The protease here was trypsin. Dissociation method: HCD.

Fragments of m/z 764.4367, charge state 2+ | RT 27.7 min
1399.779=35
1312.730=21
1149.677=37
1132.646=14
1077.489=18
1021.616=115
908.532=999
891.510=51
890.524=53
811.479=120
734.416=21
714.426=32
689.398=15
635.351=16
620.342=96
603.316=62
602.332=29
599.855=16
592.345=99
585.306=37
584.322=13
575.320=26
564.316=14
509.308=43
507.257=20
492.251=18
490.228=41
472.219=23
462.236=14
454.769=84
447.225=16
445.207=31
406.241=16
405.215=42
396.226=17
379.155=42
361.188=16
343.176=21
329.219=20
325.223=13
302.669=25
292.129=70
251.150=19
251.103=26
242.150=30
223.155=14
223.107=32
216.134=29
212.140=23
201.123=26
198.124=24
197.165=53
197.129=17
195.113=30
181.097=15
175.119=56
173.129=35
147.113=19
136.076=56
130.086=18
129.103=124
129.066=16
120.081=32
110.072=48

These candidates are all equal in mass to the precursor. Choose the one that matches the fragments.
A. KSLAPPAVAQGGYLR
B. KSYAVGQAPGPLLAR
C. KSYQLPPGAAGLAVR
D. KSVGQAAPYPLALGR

It is C, KSYQLPPGAAGLAVR. Matched b and y ions by option: 5 for A, 5 for B, 13 for C and 4 for D.

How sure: 0.99
Annotation:
y10	908.532
y9	811.479
y11	1021.616
a5	592.345
b5	620.342
y10²⁺	454.769
int YQ	292.129
b5-NH3	603.316
imm Y	136.076
y1	175.119
y10-NH3	891.510
int YQL	405.215
b4-NH3	490.228
y12	1149.677
y14	1399.779
int SY-CO	223.107
y8	714.426
int PP	195.113
int QL	242.150
b5-H2O	602.332
b2	216.134
int SY	251.103
b2-H2O	198.124
y13	1312.730
b4	507.257
b3-H2O	361.188
y9²⁺	406.241
int GA	129.066
y12-NH3	1132.646